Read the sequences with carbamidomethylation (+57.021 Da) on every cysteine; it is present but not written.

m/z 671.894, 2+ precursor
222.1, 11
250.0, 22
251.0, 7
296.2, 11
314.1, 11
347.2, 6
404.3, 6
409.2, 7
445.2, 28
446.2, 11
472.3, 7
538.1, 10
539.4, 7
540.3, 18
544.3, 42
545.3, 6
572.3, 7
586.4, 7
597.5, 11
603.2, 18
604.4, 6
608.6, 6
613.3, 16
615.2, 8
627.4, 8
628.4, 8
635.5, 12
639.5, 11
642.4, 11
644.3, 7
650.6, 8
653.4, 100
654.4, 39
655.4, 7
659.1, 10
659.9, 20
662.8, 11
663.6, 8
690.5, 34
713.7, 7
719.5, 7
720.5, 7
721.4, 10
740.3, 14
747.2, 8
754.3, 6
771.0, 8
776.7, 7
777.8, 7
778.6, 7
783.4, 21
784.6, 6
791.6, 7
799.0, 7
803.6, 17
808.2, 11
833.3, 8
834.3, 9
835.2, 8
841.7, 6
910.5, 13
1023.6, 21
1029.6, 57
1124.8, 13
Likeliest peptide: SLLPELSGLITSL [99%]
Modifications: none; Monoisotopic mass: 1341.7755 Da; Intensity explained: 45%; Backbone bonds with an ion: 7 of 12; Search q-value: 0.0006; Source protein: Glycine--tRNA ligase beta subunit (glyS, P54381); Residues: 129-141; Protein's organism: Bacillus subtilis; Precursor neutral mass: 1341.773 Da; Residues whose order the peaks leave open: S1-L3, P4-E5, G8-L9, S12-L13
Fragment annotation:
m/z 653.4: b6
m/z 1029.6: y10
m/z 654.4: b6 iso1
m/z 690.5: y7
m/z 1023.6: b10
m/z 603.2: y6
m/z 540.3: b5
m/z 803.6: y8
m/z 740.3: b7
m/z 1124.8: b11
m/z 910.5: b9
m/z 635.5: b6-H2O
m/z 296.2: b3-H2O
m/z 314.1: b3
m/z 662.8: p-H2O++
m/z 604.4: y6 iso1

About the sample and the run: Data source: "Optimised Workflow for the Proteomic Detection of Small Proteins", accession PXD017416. Organism(s): Bacillus subtilis subsp. subtilis str. 168. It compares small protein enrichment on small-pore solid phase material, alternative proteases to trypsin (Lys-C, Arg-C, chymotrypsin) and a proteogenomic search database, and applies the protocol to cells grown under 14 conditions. Conditions of this sample: strain: 168 trp+; material: cells (intracellular proteins); extract: Lys-C digest; method: LTQ Orbitrap Elite, CID. enzyme=trypsin. Fragmented using CID. Fragments were measured at unit resolution, so match them within 0.5 m/z.